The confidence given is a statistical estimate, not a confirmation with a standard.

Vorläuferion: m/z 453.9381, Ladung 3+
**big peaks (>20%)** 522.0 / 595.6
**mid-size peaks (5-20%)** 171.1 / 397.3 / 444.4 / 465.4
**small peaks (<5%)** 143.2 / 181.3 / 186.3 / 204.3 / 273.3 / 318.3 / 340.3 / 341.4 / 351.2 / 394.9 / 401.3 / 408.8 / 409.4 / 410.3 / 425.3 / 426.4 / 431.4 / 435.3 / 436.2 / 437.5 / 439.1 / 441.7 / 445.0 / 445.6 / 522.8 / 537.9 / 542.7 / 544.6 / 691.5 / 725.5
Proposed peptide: GLFIIDDKGILR (confidence 85%); GLFIIDAK[Carboxymethyl]GVLR (confidence 5%)
Monoisotopic mass: 1358.7922 Da
Error: +0.2 ppm
Share of listed intensity explained: 78%
Backbone bonds with an ion: 6 of 11
Observed mass: 1358.792 Da
Stretches of unproven order: D7-R12
Fragment assignments, assuming the first:
  595.6 y10++
  522.0 y9++
  397.3 y10+++
  465.4 y8++
  171.1 b2
  431.4 b4
  408.8 y7++
  143.2 a2
  435.3 y11+++
  318.3 b3
  351.2 y6++

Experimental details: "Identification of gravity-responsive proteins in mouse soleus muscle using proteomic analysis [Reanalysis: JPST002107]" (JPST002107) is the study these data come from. In terms of species, the sample is from Mus musculus. Sample conditions: strain: C57BL/6J; material: soleus muscle; treatment: hypergravity. Proteolysis was carried out with trypsin. Spectrometer: LTQ Orbitrap Elite. Fragments were measured at unit resolution, so match them within 0.5 m/z.